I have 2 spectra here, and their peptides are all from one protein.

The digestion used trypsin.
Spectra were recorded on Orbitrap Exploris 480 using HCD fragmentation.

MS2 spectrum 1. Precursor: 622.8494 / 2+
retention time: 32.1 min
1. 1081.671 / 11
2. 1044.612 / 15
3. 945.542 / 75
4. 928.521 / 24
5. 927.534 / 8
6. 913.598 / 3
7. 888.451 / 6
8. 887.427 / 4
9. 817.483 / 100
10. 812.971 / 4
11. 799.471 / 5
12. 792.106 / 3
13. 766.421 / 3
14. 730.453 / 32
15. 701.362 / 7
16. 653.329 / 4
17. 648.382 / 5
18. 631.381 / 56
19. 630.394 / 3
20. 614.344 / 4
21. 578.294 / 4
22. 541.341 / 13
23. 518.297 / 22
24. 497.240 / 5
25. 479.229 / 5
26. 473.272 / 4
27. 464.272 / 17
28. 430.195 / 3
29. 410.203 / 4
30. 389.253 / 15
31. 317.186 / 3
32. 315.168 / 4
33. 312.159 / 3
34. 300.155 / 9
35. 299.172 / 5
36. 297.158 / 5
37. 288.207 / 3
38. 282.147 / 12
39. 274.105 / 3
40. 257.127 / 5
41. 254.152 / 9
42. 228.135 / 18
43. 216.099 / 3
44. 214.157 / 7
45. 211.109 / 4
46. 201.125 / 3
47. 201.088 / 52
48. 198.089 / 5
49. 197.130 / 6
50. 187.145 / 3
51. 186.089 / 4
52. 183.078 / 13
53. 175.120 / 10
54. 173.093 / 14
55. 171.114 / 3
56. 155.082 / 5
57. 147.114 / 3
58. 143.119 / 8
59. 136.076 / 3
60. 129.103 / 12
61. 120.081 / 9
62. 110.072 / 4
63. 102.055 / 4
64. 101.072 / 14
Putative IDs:
  EAVQSVLETLR 0.99
Ions assigned: y1 = 175.12; y2 = 288.21; y3 = 389.25; y4 = 518.30; y5 = 631.38; y6 = 730.45; y7 = 817.48; y8 = 945.54; y8(2+) = 473.27; y9 = 1044.61; b2 = 201.09; b3 = 300.16; y7-H2O = 799.47; y8-H2O = 927.53; y8-NH3 = 928.52; y8-H2O(2+) = 464.27; b2-H2O = 183.08; b3-H2O = 282.15; b4-H2O = 410.20; b5-H2O = 497.24; a1 = 102.06; a2 = 173.09; internal-AV-CO = 143.12; internal-AV = 171.11; internal-QS-H2O = 198.09; internal-QS = 216.10; internal-VQ = 228.14; internal-VQS-H2O = 297.16; internal-AVQ = 299.17; internal-VQS = 315.17; imm. Q = 101.07

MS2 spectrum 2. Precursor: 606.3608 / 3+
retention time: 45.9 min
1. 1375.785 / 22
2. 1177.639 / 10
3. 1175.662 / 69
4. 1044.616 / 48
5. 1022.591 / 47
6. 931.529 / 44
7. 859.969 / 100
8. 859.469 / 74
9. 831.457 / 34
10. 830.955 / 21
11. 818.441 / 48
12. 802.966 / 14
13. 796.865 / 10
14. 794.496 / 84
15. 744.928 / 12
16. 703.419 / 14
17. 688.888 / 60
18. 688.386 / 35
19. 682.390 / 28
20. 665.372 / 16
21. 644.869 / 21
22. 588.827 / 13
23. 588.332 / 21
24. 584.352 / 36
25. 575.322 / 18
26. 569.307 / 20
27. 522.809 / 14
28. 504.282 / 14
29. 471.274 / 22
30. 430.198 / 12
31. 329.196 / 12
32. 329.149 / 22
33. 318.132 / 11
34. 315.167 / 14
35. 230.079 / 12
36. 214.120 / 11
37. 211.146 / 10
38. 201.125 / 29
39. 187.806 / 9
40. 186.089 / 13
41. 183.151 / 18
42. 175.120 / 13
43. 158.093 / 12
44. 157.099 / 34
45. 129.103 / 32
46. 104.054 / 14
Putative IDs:
  NAAQLALLPMPILAAGPR 0.99
Ions assigned: y1 = 175.12; y3 = 329.20; y5 = 471.27; y6 = 584.35; y8 = 794.50; y10 = 1022.59; b2 = 186.09; b6 = 569.31; b7 = 682.39; b7-NH3 = 665.37; a2 = 158.09; imm. M = 104.05
Probable co-eluting peptide: VGGDISIMLLDKASLER, charge 3, m/z 606.34; its peaks: b2 = 157.10; b3 = 214.12; b4 = 329.15; y4 = 504.28; y5 = 575.32; y6 = 703.42; y7 = 818.44; y8 = 931.53; y9 = 1044.62; y10 = 1175.66

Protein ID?
adenylyl-sulfate kinase (cysC, A0A4P6HPI3, Solidesulfovibrio carbinolicus).

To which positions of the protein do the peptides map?
EAVQSVLETLR (56-66), NAAQLALLPMPILAAGPR (247-264).

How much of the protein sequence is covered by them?
They account for 29 of the protein's 563 residues (5%).